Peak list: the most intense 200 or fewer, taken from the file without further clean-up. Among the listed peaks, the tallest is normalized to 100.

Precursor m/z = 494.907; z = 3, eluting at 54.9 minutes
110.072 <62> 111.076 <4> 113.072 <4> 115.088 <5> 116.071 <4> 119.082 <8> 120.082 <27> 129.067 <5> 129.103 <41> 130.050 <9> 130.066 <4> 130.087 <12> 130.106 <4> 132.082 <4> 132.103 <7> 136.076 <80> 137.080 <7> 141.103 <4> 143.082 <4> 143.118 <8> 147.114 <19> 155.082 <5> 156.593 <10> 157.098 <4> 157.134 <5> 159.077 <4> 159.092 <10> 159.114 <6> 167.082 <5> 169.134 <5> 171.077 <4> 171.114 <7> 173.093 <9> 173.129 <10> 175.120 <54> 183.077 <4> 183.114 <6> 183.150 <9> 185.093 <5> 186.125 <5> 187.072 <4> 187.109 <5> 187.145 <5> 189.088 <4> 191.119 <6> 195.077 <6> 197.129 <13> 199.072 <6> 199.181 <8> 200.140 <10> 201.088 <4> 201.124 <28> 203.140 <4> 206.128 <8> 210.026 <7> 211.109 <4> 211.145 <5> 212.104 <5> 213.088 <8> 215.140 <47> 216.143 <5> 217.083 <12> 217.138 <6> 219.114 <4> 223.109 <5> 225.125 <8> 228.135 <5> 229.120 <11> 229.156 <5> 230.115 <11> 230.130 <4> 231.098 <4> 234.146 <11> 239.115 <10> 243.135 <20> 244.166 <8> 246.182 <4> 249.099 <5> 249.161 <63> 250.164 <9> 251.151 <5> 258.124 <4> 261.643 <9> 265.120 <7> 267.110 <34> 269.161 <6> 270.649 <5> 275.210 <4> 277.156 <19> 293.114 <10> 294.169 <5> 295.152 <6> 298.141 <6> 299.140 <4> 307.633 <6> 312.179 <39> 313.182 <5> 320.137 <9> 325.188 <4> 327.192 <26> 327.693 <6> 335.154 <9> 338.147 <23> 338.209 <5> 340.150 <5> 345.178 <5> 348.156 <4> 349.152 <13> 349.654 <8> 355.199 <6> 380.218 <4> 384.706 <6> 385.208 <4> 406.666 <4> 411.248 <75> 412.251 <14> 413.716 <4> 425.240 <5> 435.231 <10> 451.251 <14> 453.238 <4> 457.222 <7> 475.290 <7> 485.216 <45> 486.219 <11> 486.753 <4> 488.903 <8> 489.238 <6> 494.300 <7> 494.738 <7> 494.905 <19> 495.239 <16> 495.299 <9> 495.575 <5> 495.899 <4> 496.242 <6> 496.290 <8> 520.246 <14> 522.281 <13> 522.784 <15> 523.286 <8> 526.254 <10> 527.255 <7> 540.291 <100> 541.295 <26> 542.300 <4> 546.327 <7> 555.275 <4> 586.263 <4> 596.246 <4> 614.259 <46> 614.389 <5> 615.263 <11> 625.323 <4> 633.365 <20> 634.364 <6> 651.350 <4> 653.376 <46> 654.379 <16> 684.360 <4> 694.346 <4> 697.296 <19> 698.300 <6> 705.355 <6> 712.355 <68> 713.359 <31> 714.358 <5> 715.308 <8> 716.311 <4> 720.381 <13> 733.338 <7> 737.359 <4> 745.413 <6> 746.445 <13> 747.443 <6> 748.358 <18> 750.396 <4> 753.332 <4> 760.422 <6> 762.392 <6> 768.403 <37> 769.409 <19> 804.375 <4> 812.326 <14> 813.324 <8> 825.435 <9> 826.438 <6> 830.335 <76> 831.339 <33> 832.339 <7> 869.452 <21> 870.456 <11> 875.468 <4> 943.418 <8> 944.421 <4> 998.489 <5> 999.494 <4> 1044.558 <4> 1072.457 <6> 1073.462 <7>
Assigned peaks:
110.07 imm H
111.08 imm H isotope
120.08 imm F
156.59 y2 2+
173.09 EA-CO internal
175.12 y1
183.08 EA-H2O internal
189.09 TD-CO internal
191.12 AF-CO internal
199.07 TD-H2O internal
201.09 EA internal
201.12 DL-CO internal
206.13 y3 2+
213.09 ET-H2O internal
215.14 LE-CO internal
216.14 LE-CO internal isotope
217.08 TD internal
219.11 AF internal
225.13 LE-H2O internal
229.12 DL internal
231.10 ET internal
239.12 a2
243.14 LE internal
249.10 b2-H2O
261.64 y4-H2O 2+
267.11 b2
270.65 y4 2+
294.17 y2-H2O
295.15 y2-NH3
307.63 b5 2+
312.18 y2
313.18 y2 isotope
320.14 b3-H2O
327.19 y5 2+
327.69 y5 2+ isotope
338.15 b3
348.16 EAF internal
349.15 b6-H2O 2+
349.65 b6-H2O 2+ isotope
384.71 y6 2+
385.21 y6 2+ isotope
406.67 b7-H2O 2+
411.25 y3
412.25 y3 isotope
435.23 y7 2+
457.22 a4
485.22 b4
486.22 b4 isotope
488.90 precursor-H2O 3+
489.24 precursor-H2O 3+ isotope
494.91 precursor 3+
495.24 precursor 3+ isotope
495.58 precursor 3+ 2nd isotope
522.28 y4-H2O
523.29 y4-H2O isotope
540.29 y4
541.30 y4 isotope
542.30 y4 2nd isotope
586.26 a5
596.25 b5-H2O
614.26 b5
615.26 b5 isotope
653.38 y5
654.38 y5 isotope
697.30 b6-H2O
698.30 b6-H2O isotope
715.31 b6
716.31 b6 isotope
750.40 y6-H2O
768.40 y6
769.41 y6 isotope
812.33 b7-H2O
813.32 b7-H2O isotope
830.34 b7
831.34 b7 isotope
832.34 b7 2nd isotope
869.45 y7
870.46 y7 isotope
943.42 b8
944.42 b8 isotope
998.49 y8
999.49 y8 isotope
1072.46 b9
1073.46 b9 isotope
ID: HEAFETDLEVHR 0.99
Modifications: none | Elemental formula: C64H95N19O22 | Cleavages seen: 10 of 11 | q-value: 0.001 | Precursor neutral mass: 1481.699 Da

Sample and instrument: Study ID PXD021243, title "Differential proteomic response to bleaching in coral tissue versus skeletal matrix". Proteins were cut into peptides with trypsin. The spectra come from Q Exactive, and fragmentation was by HCD.